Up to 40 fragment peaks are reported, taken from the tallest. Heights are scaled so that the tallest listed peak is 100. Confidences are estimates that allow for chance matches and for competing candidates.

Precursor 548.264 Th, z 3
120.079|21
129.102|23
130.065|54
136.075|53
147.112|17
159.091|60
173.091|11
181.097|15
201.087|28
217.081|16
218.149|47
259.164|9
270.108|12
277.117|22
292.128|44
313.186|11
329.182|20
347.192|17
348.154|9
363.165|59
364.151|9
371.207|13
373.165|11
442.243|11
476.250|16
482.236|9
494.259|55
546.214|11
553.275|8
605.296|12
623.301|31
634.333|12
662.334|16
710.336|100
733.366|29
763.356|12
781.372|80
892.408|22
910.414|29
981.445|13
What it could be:
1) YQALWAQ[Deamidated]ASEFEAK (0.99)
Modified residues: deamidation on Q7 | Formula: C76H107N17O24 | Share of listed intensity explained: 88% | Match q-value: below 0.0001 | Species: Sordaria macrospora | Measured neutral mass: 1641.770 Da
Ion assignments: y1 at 147.112, y2 at 218.149, y3 at 347.192, y4 at 494.259, y5 at 623.301, y6 at 710.336, y7 at 781.372, y8 at 910.414, y9 at 981.445, b2 at 292.128, b3 at 363.165, b4 at 476.250, b5 at 662.334, b6 at 733.366, y1-H2O at 129.102, y3-H2O at 329.182, y5-H2O at 605.296, y7-H2O at 763.356, y8-H2O at 892.408, a5 at 634.333, internal AQ[Deamidated]-CO at 173.091, internal AQ[Deamidated] at 201.087, internal SE at 217.081, internal EF at 277.117, internal QAL at 313.186, internal FEA at 348.154, internal SEF at 364.151, internal ALW at 371.207, internal ALWA at 442.243, immonium F at 120.079, immonium Y at 136.075, immonium W at 159.091

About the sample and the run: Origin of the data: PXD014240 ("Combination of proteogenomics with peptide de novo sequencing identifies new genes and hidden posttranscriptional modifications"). The biological source of the sample is Sordaria macrospora. Sample conditions: strain: R19027 (wild type); genotype: wild type; genome: PRJNA391581; material: mycelium; time: 7 days; medium: BMM liquid medium; method: trypsin digestion, pH 8. enzyme=trypsin.